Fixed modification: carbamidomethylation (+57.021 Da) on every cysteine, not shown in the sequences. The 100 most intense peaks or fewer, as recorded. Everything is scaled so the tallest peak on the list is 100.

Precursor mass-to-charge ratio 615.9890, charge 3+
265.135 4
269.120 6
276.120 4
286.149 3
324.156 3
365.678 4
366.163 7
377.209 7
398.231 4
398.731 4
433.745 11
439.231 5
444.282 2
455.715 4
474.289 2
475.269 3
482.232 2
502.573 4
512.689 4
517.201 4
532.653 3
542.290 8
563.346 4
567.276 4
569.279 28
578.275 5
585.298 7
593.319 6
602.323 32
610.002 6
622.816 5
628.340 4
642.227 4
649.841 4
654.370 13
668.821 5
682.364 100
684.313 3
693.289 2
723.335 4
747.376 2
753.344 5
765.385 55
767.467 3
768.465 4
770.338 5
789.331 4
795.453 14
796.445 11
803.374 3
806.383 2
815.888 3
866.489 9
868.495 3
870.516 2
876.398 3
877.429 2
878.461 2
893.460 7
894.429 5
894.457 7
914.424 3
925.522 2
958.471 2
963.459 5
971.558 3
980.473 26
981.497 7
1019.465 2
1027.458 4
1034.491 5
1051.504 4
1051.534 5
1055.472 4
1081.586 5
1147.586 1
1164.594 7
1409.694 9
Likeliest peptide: REPWLLASQYQDAIR
Certainty: 0.99
Modified residues: none
Calculated mass: 1844.9533 Da
Mass error: -4.4 ppm
Matched intensity: 59%
Backbone bonds with an ion: 7 of 14
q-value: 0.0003
Source protein: Neutral alpha-glucosidase AB (Ganab, Q8BHN3)
Position in protein: 684-698
Species: Mus musculus
Observed mass: 1844.945 Da
Residues whose order the peaks leave open: R1-E2, P3-W4, S8-Q9, Q11-R15
Explained peaks: 269.120 = b2-NH3; 286.149 = b2; 398.231 = b6^2; 433.745 = b7^2; 482.232 = y8-NH3^2; 569.279 = b4; 585.298 = y5-NH3; 602.323 = y5; 622.816 = b10^2; 654.370 = a5; 682.364 = b5; 747.376 = y6-H2O; 765.385 = y6; 795.453 = b6; 866.489 = b7; 963.459 = y8-NH3; 980.473 = y8; 1034.491 = y9-NH3; 1051.504 = y9; 1164.594 = y10

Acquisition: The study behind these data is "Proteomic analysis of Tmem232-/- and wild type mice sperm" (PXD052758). Source species: Mus musculus. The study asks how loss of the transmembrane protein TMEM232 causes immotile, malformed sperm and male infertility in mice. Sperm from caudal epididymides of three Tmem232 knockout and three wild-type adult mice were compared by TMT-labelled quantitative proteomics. Experimental condition: material: sperm from caudal epididymis; time: 8 weeks old; multiplexed genotypes: Tmem232 knockout and wild type. Digestion was done with trypsin. Acquisition was done on timsTOF Pro. Peaks come from MaxQuant's processed lists, in which most multiply charged fragments are given as 1+.